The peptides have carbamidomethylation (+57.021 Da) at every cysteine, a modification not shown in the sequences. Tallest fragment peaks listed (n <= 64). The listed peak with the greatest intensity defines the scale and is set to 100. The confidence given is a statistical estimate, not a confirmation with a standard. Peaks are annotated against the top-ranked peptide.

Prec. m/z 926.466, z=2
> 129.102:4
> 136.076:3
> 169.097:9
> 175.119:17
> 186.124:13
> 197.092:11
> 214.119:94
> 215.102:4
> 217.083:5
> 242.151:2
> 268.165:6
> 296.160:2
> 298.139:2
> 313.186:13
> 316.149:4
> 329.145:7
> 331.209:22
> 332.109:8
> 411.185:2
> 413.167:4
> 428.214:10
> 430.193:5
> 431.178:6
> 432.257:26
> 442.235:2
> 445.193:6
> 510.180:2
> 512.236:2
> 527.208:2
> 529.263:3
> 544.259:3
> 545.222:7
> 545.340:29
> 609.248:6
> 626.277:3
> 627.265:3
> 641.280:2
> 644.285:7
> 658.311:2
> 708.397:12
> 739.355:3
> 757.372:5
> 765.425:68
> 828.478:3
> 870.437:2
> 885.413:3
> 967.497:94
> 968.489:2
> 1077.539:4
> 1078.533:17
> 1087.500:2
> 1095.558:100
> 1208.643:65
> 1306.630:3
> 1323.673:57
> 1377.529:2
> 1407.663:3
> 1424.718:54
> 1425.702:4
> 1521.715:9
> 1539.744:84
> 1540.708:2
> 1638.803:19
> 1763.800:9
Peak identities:
136.08 → imm(Y)
175.12 → y1
186.12 → a2
197.09 → b2-NH3
214.12 → b2
215.10 → internal-VD
217.08 → internal-DT
242.15 → internal-LQ
296.16 → b3-NH3
298.14 → internal-VDT-H2O
313.19 → b3
316.15 → internal-VDT
329.15 → internal-NVD
331.21 → y3
332.11 → internal-DTD
411.19 → b4-NH3
428.21 → b4
430.19 → internal-NVDT
431.18 → internal-VDTD
432.26 → y4
445.19 → internal-DTDL
512.24 → b5-NH3
529.26 → b5
545.34 → y5
626.28 → b6-H2O
627.27 → b6-NH3
644.29 → b6
708.40 → y6
739.36 → b7-H2O
757.37 → b7
765.43 → y7
967.50 → y8
1077.54 → y9-H2O
1078.53 → y9-NH3
1087.50 → b9
1095.56 → y9
1208.64 → y10
1306.63 → y11-NH3
1323.67 → y11
1424.72 → y12
1521.72 → b13
1539.74 → y13
1638.80 → y14
Peptide matches:
  VNVDTDLQW(+15.99)GYLTGVR, 0.90
Molecular formula: C82H126N22O27
Monoisotopic mass: 1850.9163 Da
Protein: Fructose-bisphosphate aldolase (SMACR_08213, A0A8S8ZDL3)
Precursor neutral mass: 1850.917 Da

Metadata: The analysed material came from Sordaria macrospora. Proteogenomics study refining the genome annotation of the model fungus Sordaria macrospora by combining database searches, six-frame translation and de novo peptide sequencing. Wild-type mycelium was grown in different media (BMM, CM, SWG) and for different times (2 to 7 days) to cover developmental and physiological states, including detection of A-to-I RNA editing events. Sample conditions: strain: R19027 (wild type); genotype: wild type; genome: PRJNA391581; material: mycelium; time: 7 days; medium: BMM liquid medium; method: trypsin digestion, pH 8. The protein sample was treated with trypsin for digestion.